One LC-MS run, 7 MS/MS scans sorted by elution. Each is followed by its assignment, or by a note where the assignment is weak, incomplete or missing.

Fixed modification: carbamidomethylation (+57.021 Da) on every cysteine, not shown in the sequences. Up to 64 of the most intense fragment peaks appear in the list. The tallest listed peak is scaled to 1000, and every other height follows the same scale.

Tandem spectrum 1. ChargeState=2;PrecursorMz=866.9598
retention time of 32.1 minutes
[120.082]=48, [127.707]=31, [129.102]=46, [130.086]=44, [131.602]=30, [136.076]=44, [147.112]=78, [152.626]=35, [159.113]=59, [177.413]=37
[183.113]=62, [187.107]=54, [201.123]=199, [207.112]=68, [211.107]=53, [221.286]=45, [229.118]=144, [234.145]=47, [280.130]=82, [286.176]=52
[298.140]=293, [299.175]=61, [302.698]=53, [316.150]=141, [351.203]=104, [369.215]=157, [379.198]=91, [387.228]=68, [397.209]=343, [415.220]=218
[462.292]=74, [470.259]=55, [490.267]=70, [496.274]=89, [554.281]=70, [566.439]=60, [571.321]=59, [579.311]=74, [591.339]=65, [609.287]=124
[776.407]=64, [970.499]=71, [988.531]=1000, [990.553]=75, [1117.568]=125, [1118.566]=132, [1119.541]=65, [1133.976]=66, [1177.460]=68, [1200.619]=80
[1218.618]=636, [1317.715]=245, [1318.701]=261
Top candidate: EVSVVTEPASAAETTLK with an M+1 precursor 99%
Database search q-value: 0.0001; Organism: Anaerostipes caccae; Order not fixed by the main ion series: E1-V2, P8-A12, T14-L16
Peak assignments:
m/z 129.102: y1-H2O
m/z 130.086: y1-NH3
m/z 147.112: y1
m/z 159.113: internal VS-CO
m/z 187.107: internal VS
m/z 201.123: a2
m/z 211.107: b2-H2O
m/z 229.118: b2
m/z 286.176: internal VSV
m/z 298.140: b3-H2O
m/z 316.150: b3
m/z 397.209: b4-H2O
m/z 415.220: b4
m/z 462.292: y4
m/z 496.274: b5-H2O
m/z 591.339: y5
m/z 988.531: y10
m/z 1117.568: y11
m/z 1118.566: y11 isotope
m/z 1200.619: y12-H2O
m/z 1218.618: y12

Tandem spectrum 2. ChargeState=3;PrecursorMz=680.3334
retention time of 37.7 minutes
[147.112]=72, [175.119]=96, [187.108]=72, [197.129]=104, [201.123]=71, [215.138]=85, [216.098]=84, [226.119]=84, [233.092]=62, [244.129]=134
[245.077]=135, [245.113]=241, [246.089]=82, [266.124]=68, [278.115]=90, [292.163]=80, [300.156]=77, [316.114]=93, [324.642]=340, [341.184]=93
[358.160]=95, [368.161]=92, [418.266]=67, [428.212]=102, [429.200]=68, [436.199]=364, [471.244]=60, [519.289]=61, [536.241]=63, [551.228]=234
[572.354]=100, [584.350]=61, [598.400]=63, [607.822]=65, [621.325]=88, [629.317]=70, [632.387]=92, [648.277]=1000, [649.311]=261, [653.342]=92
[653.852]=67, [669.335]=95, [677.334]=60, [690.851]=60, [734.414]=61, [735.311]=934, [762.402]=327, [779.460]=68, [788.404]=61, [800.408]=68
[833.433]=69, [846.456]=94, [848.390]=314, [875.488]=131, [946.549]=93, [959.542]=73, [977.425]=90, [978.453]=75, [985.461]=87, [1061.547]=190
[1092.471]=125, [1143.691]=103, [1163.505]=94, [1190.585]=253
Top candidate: YKDEIILADEISPDTCR with an M+1 precursor 99%
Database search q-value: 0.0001; Organism: Anaerostipes caccae; Order not fixed by the main ion series: Y1-K2, D3-E4, T15-C16
Peak assignments:
m/z 175.119: y1
m/z 201.123: internal IS
m/z 244.129: internal KD
m/z 245.077: internal DE
m/z 292.163: b2
m/z 300.156: internal LAD
m/z 316.114: internal ADE
m/z 324.642: y5++
m/z 358.160: internal DEI
m/z 368.161: y6++
m/z 429.200: internal LADE
m/z 436.199: y3
m/z 471.244: internal DEII
m/z 536.241: b4
m/z 551.228: y4
m/z 621.325: a5
m/z 648.277: y5
m/z 649.311: b5
m/z 734.414: a6
m/z 735.311: y6
m/z 762.402: b6
m/z 848.390: y7
m/z 875.488: b7
m/z 977.425: y8
m/z 1061.547: b9
m/z 1092.471: y9
m/z 1163.505: y10
m/z 1190.585: b10

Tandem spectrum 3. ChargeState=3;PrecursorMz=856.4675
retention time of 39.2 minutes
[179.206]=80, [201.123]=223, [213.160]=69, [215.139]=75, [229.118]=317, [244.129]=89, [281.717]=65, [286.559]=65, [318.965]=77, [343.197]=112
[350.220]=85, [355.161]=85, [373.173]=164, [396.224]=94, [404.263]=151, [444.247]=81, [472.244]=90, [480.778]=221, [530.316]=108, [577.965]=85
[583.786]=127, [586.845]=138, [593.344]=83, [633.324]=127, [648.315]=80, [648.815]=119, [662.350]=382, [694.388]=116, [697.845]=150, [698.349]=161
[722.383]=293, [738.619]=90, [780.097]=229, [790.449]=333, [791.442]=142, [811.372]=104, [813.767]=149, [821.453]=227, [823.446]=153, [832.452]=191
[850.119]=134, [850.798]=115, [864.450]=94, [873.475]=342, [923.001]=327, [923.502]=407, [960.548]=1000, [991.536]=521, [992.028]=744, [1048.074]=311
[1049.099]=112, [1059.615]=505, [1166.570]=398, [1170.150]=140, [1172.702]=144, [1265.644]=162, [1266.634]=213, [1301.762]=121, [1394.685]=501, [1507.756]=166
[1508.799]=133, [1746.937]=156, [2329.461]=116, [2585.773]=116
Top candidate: VESGVLHVSEEVEIVGIKEETRK with an M+1 precursor 99%
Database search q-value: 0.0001; Organism: Anaerostipes caccae; Order not fixed by the main ion series: V1-E2, S3-G4, S9-E11, G16-I17, T21-K23
Peak assignments:
m/z 201.123: a2
m/z 213.160: internal VL
m/z 229.118: b2
m/z 244.129: internal SGV
m/z 350.220: internal VLH
m/z 355.161: b4-H2O
m/z 373.173: b4
m/z 404.263: y3
m/z 444.247: a5
m/z 472.244: b5
m/z 480.778: y8++
m/z 530.316: y9++
m/z 583.786: b11++
m/z 586.845: y10++
m/z 633.324: b12++
m/z 662.350: y5
m/z 694.388: a7
m/z 697.845: b13++
m/z 698.349: b13++ isotope
m/z 722.383: b7
m/z 780.097: y21+++
m/z 790.449: y6
m/z 821.453: b8
m/z 850.119: precursor-H2O+++
m/z 864.450: y15-H2O++
m/z 873.475: y15++
m/z 923.001: y16++
m/z 923.502: y16++ isotope
m/z 960.548: y8
m/z 991.536: y17++
m/z 1048.074: y18++
m/z 1059.615: y9
m/z 1166.570: b11
m/z 1172.702: y10
m/z 1265.644: b12
m/z 1301.762: y11
m/z 1394.685: b13
m/z 1507.756: b14

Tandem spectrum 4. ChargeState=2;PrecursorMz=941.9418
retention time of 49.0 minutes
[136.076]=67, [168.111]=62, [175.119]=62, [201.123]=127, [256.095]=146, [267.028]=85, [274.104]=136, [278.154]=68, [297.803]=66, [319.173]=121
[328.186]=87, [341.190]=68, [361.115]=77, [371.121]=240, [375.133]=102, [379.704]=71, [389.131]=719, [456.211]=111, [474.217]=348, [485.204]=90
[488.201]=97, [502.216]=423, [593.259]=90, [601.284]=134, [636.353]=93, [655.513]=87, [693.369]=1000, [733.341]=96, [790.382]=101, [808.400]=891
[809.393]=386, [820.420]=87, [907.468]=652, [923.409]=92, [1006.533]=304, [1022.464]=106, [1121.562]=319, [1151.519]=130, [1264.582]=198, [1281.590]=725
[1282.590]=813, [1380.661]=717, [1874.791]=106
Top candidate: DGTDIVCDVVN[Deamidated]GGFLGSR with an M+1 precursor 90%
Organism: Anaerostipes caccae; Order not fixed by the main ion series: D1-T3, G13-L15, G16-S17
Peak assignments:
m/z 175.119: y1
m/z 256.095: b3-H2O
m/z 274.104: b3
m/z 319.173: y3
m/z 328.186: internal DIV
m/z 371.121: b4-H2O
m/z 375.133: internal VCD
m/z 389.131: b4
m/z 474.217: a5
m/z 502.216: b5
m/z 601.284: b6
m/z 636.353: y6
m/z 693.369: y7
m/z 790.382: y8-H2O
m/z 808.400: y8
m/z 907.468: y9
m/z 1006.533: y10
m/z 1121.562: y11
m/z 1281.590: y12
m/z 1282.590: y12 isotope
m/z 1380.661: y13

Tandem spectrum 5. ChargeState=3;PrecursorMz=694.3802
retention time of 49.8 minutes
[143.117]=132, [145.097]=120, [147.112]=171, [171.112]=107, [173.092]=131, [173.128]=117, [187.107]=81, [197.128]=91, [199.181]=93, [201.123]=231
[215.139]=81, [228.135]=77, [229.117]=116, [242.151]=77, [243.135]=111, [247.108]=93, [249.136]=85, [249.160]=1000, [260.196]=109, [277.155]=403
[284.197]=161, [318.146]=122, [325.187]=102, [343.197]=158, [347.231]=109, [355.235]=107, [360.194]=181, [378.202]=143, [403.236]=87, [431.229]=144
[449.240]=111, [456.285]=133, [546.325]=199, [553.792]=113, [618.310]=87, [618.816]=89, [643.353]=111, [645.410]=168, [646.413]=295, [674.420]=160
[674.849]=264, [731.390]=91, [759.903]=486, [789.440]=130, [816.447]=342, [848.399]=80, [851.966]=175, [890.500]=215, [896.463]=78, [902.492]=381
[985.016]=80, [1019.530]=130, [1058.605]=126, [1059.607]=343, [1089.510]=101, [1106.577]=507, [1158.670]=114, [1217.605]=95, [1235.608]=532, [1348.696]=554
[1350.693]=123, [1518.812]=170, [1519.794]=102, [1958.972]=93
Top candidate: LYTAIGILESETDKAQSIK with an M+1 precursor 99%
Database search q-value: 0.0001; Organism: Anaerostipes caccae; Order not fixed by the main ion series: L1-Y2, A15-Q16
Peak assignments:
m/z 143.117: internal IG-CO
m/z 145.097: internal TA-CO
m/z 147.112: y1
m/z 171.112: internal IG
m/z 173.092: internal TA
m/z 173.128: internal SI-CO
m/z 201.123: internal SI
m/z 215.139: internal LE-CO
m/z 242.151: internal AIG
m/z 243.135: internal LE
m/z 249.160: a2
m/z 260.196: y2
m/z 277.155: b2
m/z 284.197: internal IGI
m/z 343.197: internal TAIG
m/z 347.231: y3
m/z 355.235: internal AIGI
m/z 360.194: b3-H2O
m/z 378.202: b3
m/z 431.229: b4-H2O
m/z 449.240: b4
m/z 546.325: y5
m/z 553.792: y10++
m/z 618.310: y11++
m/z 618.816: y11++ isotope
m/z 674.420: y6
m/z 674.849: y12++
m/z 731.390: y13++
m/z 759.903: y14++
m/z 789.440: y7
m/z 816.447: y15++
m/z 851.966: y16++
m/z 890.500: y8
m/z 902.492: y17++
m/z 1019.530: y9
m/z 1106.577: y10
m/z 1217.605: y11-H2O
m/z 1235.608: y11
m/z 1348.696: y12
m/z 1518.812: y14

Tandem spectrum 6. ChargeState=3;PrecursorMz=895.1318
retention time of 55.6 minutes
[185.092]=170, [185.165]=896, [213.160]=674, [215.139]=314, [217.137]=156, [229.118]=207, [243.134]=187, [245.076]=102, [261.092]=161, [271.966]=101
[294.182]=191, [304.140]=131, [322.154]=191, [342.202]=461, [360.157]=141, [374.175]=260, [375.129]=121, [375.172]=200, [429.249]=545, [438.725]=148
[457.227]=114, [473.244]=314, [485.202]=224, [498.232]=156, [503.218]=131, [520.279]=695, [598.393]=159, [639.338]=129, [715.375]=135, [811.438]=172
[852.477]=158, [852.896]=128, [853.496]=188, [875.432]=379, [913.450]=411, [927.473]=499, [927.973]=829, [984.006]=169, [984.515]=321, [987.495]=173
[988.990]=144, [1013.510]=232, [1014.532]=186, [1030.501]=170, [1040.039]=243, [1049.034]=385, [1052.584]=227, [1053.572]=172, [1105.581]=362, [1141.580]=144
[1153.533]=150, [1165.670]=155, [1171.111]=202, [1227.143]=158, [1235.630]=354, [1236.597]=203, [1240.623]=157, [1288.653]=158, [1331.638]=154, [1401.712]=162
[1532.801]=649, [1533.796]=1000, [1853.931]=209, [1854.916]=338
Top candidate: IVEMIEIPSHPFFLATQ[Deamidated]AHPEFK with an M+1 precursor 80%; else IVEMIEIPSHPFFLATQAHPEFK with an M+2 precursor 10%
Either deamidation, or the instrument picked a heavier isotope.
Organism: Anaerostipes caccae
Peak assignments, taking the likeliest candidate:
m/z 185.092: internal PS
m/z 185.165: a2
m/z 213.160: b2
m/z 215.139: internal IE-CO
m/z 229.118: internal VE
m/z 243.134: internal IE
m/z 261.092: internal EM
m/z 294.182: y2
m/z 304.140: internal PSH-H2O
m/z 322.154: internal PSH
m/z 342.202: b3
m/z 374.175: internal EMI
m/z 473.244: b4
m/z 503.218: internal EMIE
m/z 520.279: y4
m/z 639.338: y5-H2O
m/z 715.375: b6
m/z 927.973: y16++
m/z 984.515: y17++
m/z 1013.510: b18++
m/z 1040.039: y18-H2O++
m/z 1049.034: y18++
m/z 1105.581: y19++
m/z 1171.111: y20++
m/z 1235.630: y21++
m/z 1533.796: y13
m/z 1854.916: y16

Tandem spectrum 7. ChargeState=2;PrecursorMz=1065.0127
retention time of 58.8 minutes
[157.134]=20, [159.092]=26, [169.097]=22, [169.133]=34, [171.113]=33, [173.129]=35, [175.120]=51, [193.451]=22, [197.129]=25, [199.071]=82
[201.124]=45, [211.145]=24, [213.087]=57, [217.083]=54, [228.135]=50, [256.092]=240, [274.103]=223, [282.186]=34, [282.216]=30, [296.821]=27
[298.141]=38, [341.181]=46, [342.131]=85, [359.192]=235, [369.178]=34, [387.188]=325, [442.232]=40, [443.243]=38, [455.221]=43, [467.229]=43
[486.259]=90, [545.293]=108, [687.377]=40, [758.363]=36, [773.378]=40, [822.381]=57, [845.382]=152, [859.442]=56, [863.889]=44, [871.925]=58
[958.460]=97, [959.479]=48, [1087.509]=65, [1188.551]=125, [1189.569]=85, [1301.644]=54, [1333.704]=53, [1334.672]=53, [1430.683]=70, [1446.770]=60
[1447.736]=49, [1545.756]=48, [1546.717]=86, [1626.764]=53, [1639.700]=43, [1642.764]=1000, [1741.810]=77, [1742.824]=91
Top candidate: DTGLVPDELTELSQYYER with an M+1 precursor 99%
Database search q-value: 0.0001; Organism: Anaerostipes caccae; Order not fixed by the main ion series: D1-T2, P6-D7, S13-Y15, Y16-E17
Peak assignments:
m/z 169.133: internal VP-CO
m/z 171.113: internal GL
m/z 173.129: internal LS-CO
m/z 175.120: y1
m/z 197.129: internal VP
m/z 199.071: b2-H2O
m/z 201.124: internal LS
m/z 213.087: internal PD
m/z 217.083: b2
m/z 256.092: b3-H2O
m/z 274.103: b3
m/z 342.131: internal PDE
m/z 359.192: a4
m/z 369.178: b4-H2O
m/z 387.188: b4
m/z 467.229: y3
m/z 486.259: b5
m/z 845.382: y6
m/z 958.460: y7
m/z 1087.509: y8
m/z 1188.551: y9
m/z 1301.644: y10
m/z 1430.683: y11
m/z 1642.764: y13
m/z 1741.810: y14
m/z 1742.824: y14 isotope

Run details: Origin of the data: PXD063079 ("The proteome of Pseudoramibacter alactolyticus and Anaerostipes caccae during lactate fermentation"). The study covers Anaerostipes caccae and Pseudoramibacter alactolyticus. Proteomics of the chain-elongating bacteria Pseudoramibacter alactolyticus and Anaerostipes caccae grown on lactate with added acetate. For P. alactolyticus, the effect of leaving out acetate on the soluble proteome was also tested by comparing cultures grown on lactate with and without acetate. Sample conditions: material: cells; time: mid-exponential phase. Protease for the digest: trypsin. Peptides were fragmented with HCD and the spectra were recorded on Q Exactive.